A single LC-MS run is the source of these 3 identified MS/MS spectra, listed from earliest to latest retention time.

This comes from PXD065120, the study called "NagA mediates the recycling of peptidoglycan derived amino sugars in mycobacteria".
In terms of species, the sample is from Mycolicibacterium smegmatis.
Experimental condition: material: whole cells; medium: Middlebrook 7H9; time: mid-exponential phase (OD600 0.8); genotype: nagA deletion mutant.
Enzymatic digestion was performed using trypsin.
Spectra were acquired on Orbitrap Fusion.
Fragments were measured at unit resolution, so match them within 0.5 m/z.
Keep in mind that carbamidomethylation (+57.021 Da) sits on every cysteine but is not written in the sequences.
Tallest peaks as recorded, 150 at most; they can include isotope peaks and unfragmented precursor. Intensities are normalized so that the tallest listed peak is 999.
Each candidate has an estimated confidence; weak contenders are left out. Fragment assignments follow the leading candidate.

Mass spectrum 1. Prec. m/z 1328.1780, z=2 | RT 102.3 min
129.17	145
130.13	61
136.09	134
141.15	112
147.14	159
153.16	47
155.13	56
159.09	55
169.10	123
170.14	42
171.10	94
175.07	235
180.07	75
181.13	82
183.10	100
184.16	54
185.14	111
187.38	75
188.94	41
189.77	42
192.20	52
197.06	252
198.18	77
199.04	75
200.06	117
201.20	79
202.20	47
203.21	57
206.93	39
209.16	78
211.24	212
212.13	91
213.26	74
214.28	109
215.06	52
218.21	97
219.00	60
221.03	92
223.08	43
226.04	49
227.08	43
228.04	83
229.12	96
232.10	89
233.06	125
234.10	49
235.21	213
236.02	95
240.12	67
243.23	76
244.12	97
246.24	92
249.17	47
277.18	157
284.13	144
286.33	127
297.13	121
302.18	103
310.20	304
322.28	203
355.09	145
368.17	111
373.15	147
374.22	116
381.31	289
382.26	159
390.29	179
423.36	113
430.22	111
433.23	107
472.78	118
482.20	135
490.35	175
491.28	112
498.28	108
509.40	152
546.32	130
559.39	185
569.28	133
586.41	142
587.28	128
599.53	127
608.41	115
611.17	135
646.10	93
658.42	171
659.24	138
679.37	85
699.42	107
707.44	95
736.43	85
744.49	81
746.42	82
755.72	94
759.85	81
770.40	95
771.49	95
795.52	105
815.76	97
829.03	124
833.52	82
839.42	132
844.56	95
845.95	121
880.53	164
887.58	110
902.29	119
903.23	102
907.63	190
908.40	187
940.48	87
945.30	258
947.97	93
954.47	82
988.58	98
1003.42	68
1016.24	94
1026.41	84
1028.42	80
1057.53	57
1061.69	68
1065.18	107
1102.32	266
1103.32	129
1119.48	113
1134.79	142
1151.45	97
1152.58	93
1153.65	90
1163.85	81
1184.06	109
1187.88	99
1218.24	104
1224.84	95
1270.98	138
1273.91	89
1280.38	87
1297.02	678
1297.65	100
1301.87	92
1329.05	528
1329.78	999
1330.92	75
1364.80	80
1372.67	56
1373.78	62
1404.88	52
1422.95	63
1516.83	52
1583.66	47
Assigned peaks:
m/z 175.07: y1 +R
m/z 232.10: y2 +G
m/z 839.42: y7
m/z 1364.80: y12
m/z 277.18: b2 +FE
m/z 390.29: b3 +I
m/z 586.41: b5 +PV
m/z 699.42: b6 +I
m/z 770.40: b7 +A
m/z 907.63: b8 +H
m/z 1404.88: b13
m/z 214.28: y2-H2O
m/z 249.17: a2
Assignment: FEIPVIAHPTDALVSPEFAIEM(+15.99)GR
Probability: 0.90
Next best: none close
Species: Mycolicibacterium smegmatis

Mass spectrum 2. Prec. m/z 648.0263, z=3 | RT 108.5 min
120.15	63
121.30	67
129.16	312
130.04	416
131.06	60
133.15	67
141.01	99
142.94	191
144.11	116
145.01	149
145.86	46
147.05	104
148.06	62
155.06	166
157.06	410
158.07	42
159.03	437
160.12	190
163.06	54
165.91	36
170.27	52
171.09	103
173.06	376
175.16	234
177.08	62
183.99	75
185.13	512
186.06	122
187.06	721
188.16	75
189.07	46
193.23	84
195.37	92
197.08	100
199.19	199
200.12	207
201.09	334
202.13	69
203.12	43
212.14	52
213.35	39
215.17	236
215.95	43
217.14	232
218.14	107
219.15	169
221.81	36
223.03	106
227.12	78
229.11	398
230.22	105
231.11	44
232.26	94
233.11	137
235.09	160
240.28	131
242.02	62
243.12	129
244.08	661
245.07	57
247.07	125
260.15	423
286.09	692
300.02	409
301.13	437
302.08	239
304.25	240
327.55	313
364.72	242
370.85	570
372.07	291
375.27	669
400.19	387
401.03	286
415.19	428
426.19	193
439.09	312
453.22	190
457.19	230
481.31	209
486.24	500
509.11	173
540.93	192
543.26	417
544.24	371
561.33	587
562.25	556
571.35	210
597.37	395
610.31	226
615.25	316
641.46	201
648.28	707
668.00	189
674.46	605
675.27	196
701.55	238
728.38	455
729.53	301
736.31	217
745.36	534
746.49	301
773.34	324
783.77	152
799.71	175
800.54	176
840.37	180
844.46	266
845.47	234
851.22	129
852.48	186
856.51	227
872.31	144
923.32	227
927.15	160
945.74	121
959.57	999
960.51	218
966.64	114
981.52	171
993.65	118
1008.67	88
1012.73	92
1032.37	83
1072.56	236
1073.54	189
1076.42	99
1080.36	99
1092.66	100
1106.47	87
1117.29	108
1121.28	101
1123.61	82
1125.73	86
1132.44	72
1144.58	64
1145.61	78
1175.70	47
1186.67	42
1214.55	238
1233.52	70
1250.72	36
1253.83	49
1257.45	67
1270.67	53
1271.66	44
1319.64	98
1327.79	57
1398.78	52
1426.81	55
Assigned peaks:
m/z 147.05: y1 +K
m/z 260.15: y2 +L
m/z 375.27: y3 +D
m/z 561.33: y4 +W
m/z 674.46: y5 +L
m/z 745.36: y6 +A
m/z 844.46: y7 +V
m/z 959.57: y8 +D
m/z 1072.56: y9 +L
m/z 1327.79: y12 +IAA
m/z 1398.78: y13 +A
m/z 145.01: b2 +SG
m/z 244.08: b3 +V
m/z 615.25: b7
m/z 728.38: b8 +I
m/z 400.19: b9^2 +A
m/z 129.16: y1-H2O
m/z 852.48: b10-H2O
m/z 540.93: b12-H2O^2
m/z 1250.72: b14-H2O
m/z 159.03: immonium W
m/z 675.27: y5 13C
m/z 746.49: y6 13C
m/z 960.51: y8 13C
m/z 1073.54: y9 13C
Assignment: SGVATQAIAALDVALWDLK
Probability: 0.99
Next best: none close
Species: Mycolicibacterium smegmatis

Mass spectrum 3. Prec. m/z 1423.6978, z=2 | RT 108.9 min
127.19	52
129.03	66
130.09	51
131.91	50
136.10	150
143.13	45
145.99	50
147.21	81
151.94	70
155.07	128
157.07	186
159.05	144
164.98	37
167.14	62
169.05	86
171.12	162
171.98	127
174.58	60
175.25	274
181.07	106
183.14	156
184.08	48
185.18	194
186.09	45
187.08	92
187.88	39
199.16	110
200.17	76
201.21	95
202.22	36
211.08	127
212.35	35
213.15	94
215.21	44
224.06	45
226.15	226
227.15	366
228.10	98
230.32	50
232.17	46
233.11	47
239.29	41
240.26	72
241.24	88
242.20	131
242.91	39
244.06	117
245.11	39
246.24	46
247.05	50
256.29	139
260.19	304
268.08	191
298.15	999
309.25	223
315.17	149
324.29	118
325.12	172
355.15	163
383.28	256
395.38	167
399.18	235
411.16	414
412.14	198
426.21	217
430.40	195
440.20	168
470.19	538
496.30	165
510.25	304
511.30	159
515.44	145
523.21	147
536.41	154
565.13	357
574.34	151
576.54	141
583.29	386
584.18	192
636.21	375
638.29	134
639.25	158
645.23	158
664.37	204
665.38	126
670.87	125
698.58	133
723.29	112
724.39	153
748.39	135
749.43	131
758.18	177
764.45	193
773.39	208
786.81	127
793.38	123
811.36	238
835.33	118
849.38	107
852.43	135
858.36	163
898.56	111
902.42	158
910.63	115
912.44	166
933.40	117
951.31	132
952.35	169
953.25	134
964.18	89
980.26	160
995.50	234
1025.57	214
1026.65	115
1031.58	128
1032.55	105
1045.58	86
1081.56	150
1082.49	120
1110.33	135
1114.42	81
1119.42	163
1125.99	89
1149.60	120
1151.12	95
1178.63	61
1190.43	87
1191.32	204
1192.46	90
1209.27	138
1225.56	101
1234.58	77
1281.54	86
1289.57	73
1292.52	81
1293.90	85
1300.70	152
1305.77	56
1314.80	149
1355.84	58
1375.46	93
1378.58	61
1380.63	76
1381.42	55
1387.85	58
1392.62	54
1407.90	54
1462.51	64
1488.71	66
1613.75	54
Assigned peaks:
m/z 147.21: y1 +K
m/z 260.19: y2 +I
m/z 636.21: y6
m/z 773.39: y7 +H
m/z 902.42: y8 +E
m/z 1031.58: y9 +E
m/z 1178.63: y10 +F
m/z 1378.58: y12 +SL
m/z 399.18: b4
m/z 470.19: b5 +A
m/z 583.29: b6 +L
m/z 811.36: b8 +VE
m/z 898.56: b9 +S
m/z 129.03: y1-H2O
m/z 155.07: b2-H2O
m/z 664.37: b7-H2O
m/z 793.38: b8-H2O
m/z 1380.63: b13-NH3
m/z 242.20: y2-H2O or a3
m/z 159.05: immonium W
m/z 584.18: b6 13C
m/z 1032.55: y9 13C
Assignment: ATPEALVESALWEASLFEEHGFGDIK
Probability: 0.90
Next best: none close
Species: Mycolicibacterium smegmatis